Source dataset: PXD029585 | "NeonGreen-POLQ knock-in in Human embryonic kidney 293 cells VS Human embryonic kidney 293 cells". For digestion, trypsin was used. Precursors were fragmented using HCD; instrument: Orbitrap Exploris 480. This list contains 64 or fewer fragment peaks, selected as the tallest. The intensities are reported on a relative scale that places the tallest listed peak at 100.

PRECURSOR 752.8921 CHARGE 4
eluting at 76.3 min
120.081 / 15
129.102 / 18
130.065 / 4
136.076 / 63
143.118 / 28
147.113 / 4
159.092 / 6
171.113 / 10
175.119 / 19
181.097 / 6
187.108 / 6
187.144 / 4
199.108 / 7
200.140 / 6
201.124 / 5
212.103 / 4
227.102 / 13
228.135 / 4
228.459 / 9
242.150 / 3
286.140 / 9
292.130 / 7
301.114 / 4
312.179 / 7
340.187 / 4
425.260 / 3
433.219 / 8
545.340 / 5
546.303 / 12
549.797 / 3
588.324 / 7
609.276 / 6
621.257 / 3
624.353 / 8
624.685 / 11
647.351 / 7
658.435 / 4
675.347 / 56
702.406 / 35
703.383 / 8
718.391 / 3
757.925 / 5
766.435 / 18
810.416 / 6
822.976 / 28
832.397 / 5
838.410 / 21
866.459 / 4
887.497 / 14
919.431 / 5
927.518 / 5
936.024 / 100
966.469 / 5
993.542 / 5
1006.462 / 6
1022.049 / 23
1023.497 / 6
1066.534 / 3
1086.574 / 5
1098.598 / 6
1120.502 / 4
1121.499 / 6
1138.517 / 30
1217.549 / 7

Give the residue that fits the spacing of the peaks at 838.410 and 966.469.
The residue matching the gap of 128.059 is glutamine (Q), residue mass 128.059.

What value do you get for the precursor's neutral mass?
Multiplying (m/z − 1.00728) by 4 gives a neutral mass of 3007.539 Da.

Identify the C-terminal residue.
R = arginine.

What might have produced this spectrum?
  RFEIEYQGDPELQPIRSYEIASLVR - 99%

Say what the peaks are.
[(936.024, "y16 2+"), (136.076, "immonium Y"), (675.347, "b5"), (702.406, "y12 2+"), (1138.517, "b9"), (822.976, "y14 2+"), (1022.049, "y18 2+"), (838.410, "b6"), (175.119, "y1"), (766.435, "y13 2+"), (120.081, "immonium F"), (887.497, "y15 2+"), (227.102, "int PE"), (546.303, "b4"), (624.685, "y16 3+ isotope"), (624.353, "y16 3+"), (433.219, "b3"), (1217.549, "b10-H2O"), (292.130, "int YQ"), (647.351, "a5"), (199.108, "int PE-CO"), (1121.499, "b9-NH3"), (810.416, "a6"), (1006.462, "b8-NH3"), (1023.497, "b8"), (545.340, "y5"), (993.542, "y17 2+"), (201.124, "int SL"), (927.518, "y16-NH3 2+"), (966.469, "b7"), (757.925, "y13-NH3 2+"), (301.114, "int QGD"), (1120.502, "b9-H2O"), (340.187, "int PEL"), (242.150, "int LQ")]

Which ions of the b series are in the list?
b3, b4, b5, b6, b7, b8 and b9.